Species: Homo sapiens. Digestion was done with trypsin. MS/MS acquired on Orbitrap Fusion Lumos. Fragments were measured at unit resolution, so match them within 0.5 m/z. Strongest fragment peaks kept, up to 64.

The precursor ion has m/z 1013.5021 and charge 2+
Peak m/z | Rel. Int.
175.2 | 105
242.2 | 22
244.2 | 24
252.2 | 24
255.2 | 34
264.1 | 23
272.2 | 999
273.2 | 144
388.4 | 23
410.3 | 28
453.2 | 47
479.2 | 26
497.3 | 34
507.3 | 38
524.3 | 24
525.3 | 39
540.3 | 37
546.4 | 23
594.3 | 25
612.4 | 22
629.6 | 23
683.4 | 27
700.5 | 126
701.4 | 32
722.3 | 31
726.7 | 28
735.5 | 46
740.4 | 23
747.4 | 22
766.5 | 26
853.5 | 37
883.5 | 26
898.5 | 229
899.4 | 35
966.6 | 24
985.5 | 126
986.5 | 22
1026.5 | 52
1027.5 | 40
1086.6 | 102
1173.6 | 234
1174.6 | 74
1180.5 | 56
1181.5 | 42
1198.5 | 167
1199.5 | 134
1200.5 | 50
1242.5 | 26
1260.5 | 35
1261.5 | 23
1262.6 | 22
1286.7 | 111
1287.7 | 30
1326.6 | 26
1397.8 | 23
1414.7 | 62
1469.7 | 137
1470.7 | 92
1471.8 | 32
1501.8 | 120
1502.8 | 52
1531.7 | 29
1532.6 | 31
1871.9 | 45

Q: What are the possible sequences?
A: GPPSWSQLSTSPTPGSAAAAR (99%)

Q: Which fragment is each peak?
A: y1 175.2, y4 388.4, y6 546.4, y8 700.5, y10 898.5, y11 985.5, y12 1086.6, y13 1173.6, y14 1286.7, y15 1414.7, y16 1501.8, y19 1871.9, b3 252.2, b5 525.3, b6 612.4, b7 740.4, b8 853.5, b13 1326.6, y8-NH3 683.4, y15-NH3 1397.8, b5-H2O 507.3, b6-H2O 594.3, b7-H2O 722.3, a5 497.3, y8 M+1 701.4, y10 M+1 899.4, y11 M+1 986.5, y13 M+1 1174.6, y14 M+1 1287.7, y16 M+1 1502.8

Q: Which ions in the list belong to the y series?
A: y1, y4, y6, y8, y10, y11, y12, y13, y14, y15, y16 and y19.

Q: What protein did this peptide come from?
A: Serine/threonine-protein kinase tousled-like 1 (TLK1, Q9UKI8), residues 12 to 32.